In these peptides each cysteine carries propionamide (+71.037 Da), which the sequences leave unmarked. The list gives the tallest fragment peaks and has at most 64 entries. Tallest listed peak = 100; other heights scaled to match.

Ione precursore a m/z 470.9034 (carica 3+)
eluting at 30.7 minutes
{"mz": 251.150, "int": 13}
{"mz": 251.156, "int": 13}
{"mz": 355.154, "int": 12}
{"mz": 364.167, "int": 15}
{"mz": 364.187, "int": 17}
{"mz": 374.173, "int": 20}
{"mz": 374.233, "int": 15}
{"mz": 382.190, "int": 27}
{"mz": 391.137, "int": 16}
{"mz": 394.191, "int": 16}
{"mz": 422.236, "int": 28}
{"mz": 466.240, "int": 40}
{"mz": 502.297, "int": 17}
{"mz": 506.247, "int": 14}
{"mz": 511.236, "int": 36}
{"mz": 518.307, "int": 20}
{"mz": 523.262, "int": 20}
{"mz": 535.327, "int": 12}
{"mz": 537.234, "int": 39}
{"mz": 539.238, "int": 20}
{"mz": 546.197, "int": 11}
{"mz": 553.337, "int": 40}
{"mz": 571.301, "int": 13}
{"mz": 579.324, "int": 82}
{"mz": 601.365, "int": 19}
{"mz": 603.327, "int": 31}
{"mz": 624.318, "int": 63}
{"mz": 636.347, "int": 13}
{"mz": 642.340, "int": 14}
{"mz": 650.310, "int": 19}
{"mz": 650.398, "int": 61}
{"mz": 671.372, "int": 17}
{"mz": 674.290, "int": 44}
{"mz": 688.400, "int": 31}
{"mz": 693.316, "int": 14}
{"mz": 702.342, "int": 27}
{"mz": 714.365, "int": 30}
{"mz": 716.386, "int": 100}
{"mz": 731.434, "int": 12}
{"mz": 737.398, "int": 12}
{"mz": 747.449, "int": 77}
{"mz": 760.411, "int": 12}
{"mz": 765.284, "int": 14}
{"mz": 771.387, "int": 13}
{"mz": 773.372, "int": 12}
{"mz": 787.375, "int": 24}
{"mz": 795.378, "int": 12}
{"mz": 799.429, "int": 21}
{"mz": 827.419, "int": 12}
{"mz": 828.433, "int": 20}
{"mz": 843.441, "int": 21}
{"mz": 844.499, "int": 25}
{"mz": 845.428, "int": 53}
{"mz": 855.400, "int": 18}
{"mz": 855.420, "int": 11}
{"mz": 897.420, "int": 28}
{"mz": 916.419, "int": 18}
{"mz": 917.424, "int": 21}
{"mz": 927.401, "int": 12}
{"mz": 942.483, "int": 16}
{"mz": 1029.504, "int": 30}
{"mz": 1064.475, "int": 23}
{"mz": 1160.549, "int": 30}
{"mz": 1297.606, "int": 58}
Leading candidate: LHMLELHCESK
Probability: 0.99
Other candidates: none found
Monoisotopic mass: 1409.6795 Da; Error: +6.2 ppm; Intensity explained: 28%; Backbone bonds with an ion: 7 of 10; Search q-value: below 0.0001; Source protein: Neural cell adhesion molecule L1-like protein (CHL1, O00533); Protein positions: 529-539; Protein's organism: Homo sapiens
Identified fragments: 251.150: b(2), 374.173: internal-MLE, 382.190: b(3), 394.191: y(6)^2, 506.247: y(8)-H2O^2, 511.236: internal-HMLE, 537.234: y(4), 624.318: b(5), 674.290: y(5), 737.398: b(6), 787.375: y(6), 916.419: y(7), 917.424: y(7) 13C, 1029.504: y(8), 1160.549: y(9), 1297.606: y(10)

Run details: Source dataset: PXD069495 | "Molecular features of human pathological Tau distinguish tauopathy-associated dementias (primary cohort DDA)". The sample under study is from Homo sapiens. Sample details: material: cerebral cortex; clinical group: chronic traumatic encephalopathy; extract: sarkosyl-insoluble fraction. Proteins were subjected to digestion with trypsin. Spectra were acquired on timsTOF Pro.